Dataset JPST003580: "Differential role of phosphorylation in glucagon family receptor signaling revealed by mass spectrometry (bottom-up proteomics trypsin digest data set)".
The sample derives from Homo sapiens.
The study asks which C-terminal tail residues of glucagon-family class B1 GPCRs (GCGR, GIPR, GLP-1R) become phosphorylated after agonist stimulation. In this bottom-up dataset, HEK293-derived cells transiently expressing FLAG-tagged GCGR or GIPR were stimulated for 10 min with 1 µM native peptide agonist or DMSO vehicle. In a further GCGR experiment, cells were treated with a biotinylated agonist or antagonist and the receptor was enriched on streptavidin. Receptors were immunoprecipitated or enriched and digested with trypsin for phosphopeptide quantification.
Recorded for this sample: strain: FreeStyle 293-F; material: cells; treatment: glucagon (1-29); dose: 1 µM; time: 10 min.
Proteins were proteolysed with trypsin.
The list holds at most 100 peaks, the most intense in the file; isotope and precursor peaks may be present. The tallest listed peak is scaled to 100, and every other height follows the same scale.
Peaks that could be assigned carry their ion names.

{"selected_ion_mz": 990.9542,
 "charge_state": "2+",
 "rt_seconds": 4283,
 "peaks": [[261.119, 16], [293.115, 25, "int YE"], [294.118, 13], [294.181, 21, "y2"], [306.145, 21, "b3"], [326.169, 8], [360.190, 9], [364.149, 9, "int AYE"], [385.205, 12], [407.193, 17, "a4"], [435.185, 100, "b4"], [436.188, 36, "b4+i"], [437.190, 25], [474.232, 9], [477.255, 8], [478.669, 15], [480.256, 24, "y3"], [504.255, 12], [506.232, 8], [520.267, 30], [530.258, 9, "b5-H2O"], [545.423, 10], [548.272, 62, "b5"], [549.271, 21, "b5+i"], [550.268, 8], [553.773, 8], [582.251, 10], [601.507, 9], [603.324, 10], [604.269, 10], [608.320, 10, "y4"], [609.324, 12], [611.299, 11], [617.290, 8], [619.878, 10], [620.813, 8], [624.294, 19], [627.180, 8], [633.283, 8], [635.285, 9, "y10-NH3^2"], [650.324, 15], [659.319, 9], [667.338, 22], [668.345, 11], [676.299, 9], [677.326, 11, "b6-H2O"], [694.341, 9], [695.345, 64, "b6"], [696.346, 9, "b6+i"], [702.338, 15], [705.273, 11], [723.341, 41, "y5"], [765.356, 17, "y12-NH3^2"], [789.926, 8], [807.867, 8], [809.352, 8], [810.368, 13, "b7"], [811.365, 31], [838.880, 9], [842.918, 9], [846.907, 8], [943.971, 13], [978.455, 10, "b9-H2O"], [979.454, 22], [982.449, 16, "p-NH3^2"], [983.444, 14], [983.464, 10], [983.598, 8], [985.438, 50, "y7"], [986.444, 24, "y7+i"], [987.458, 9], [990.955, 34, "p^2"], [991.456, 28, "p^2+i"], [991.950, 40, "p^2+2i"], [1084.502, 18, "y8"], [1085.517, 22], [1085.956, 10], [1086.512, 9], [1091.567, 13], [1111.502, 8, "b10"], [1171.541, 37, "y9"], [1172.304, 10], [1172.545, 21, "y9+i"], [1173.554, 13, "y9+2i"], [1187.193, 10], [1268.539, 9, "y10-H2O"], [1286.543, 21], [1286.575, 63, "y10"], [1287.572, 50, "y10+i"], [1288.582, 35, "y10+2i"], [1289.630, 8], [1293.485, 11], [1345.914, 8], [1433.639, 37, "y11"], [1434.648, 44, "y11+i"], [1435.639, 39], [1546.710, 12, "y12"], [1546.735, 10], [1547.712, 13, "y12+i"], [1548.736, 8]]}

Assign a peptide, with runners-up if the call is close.
#1 AAYELFDSVDFDQWFK	firm

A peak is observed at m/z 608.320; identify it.
The ion observed at m/z 608.320 is y4. It represents the last 4 residues (QWFK), charge 1+.

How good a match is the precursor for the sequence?
The mass error is -0.2 ppm, as the calculated m/z is 990.9543.

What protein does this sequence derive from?
Importin-11 (IPO11, Q9UI26), residues 460 to 475.